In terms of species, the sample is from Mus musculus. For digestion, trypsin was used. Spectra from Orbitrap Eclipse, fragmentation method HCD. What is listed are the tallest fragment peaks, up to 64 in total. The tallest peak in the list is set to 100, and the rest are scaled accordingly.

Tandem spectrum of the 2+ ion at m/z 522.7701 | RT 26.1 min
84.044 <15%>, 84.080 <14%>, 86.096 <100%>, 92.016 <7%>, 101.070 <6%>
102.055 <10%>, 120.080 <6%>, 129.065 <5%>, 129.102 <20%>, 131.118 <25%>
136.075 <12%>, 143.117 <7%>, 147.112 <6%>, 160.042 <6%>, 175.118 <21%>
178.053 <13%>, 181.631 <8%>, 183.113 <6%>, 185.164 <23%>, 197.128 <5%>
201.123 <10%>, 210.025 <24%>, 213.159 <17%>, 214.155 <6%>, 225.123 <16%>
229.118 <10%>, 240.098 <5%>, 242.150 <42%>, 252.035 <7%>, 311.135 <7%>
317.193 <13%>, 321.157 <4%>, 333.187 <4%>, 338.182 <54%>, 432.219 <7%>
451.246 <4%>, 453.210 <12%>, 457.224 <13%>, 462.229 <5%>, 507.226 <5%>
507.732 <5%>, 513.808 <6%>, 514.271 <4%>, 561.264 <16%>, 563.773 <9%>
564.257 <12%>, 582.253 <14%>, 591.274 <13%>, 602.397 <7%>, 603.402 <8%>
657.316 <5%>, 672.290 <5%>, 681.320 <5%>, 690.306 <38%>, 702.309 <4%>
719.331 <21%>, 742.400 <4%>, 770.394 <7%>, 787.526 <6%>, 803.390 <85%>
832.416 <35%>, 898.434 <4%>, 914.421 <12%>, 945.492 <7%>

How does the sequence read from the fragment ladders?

Precursor (2+) at m/z 522.7701: neutral mass 1043.526 Da.

y ions in order from the C-terminus, measured from water plus a proton (19.018):
y1 175.118: +156.100 = R
y3 317.193: +142.075 = a gap consistent with A + A
y4 432.219: +115.026 = D
y5 561.264: +129.045 = E
y6 690.306: +129.042 = E
y7 803.390: +113.084 = L/I
Last y ion to whole peptide (MH+): 241.14 = possibly L/I + Q

Sequence with mass gaps: (241.14 Da)LEED(142.075 Da)R. Mass does not tell L from I, so L stands for either.

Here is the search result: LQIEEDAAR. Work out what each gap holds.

The gap of 241.14 is LQ, calculated 241.143.
The gap of 142.075 is AA, calculated 142.074.
Peptide mass: 1043.525 Da (calculated).

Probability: 99%
Fragment assignments:
- y1 +R, 175.118
- y3 +AA, 317.193
- y4 +D, 432.219
- y5 +E, 561.264
- y6 +E, 690.306
- y7 +I, 803.390
- b2 +LQ, 242.150
- y6-H2O, 672.290
- y8-NH3, 914.421
- y8-H2O++, 457.224
- b2-NH3, 225.123
- a2, 214.155
- E-H2O immonium, 84.044
- L/I immonium, 86.096
- Q immonium, 101.070
- E immonium, 102.055